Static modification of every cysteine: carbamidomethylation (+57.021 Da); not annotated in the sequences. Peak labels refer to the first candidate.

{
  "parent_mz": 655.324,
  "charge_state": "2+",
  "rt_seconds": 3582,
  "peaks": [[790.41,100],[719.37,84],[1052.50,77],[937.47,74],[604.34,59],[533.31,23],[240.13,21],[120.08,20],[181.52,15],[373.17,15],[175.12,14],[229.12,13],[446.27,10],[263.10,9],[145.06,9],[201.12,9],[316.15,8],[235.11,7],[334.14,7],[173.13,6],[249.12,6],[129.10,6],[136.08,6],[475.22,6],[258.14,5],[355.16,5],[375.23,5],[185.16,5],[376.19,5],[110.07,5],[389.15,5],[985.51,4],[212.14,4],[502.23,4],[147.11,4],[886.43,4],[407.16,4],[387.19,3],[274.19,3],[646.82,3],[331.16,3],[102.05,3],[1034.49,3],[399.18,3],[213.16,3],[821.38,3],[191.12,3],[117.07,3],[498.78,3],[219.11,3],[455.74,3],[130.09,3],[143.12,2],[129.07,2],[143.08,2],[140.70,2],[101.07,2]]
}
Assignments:
y1 +R: 175.12
y2 +V: 274.19
y3 +T: 375.23
y4 +A: 446.27
y5 +S: 533.31
y6 +A: 604.34
y7 +D: 719.37
y8 +A: 790.41
y9 +F: 937.47
y10 +D: 1052.50
b2 +GS: 145.06
b3 +L: 258.14
b4 +D: 373.17
y8-17(2+): 387.19
y10-18: 1034.49
b3-18: 240.13
b4-18: 355.16
b5-18: 502.23
a2: 117.07
SL-28 internal: 173.13
FA-28 internal: 191.12
SL internal: 201.12
FA internal: 219.11
LD internal: 229.12
DF-28 internal: 235.11
DF internal: 263.10
SLD internal: 316.15
ASAT internal: 331.16
DFA internal: 334.14
LDF internal: 376.19
immonium F: 120.08
Shortlist:
#1 GSLDFADASATVR (confidence 99%)
Mods: none
Chemical formula: C55H88N16O21
Theoretical neutral mass: 1308.6310 Da
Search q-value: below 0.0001
Protein: Formin FRM1 (FRM1, S8F5G6)
Species: Toxoplasma gondii
Observed mass: 1308.633 Da
Stretches of unproven order: G1-S2

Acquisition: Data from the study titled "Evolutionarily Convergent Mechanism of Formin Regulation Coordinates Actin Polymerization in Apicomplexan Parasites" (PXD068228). The origin of the sample is Toxoplasma gondii ME49. Experimental condition: strain: ME49; extract: in-gel tryptic digest. Digestion protease: trypsin. Spectrometer: Orbitrap Eclipse.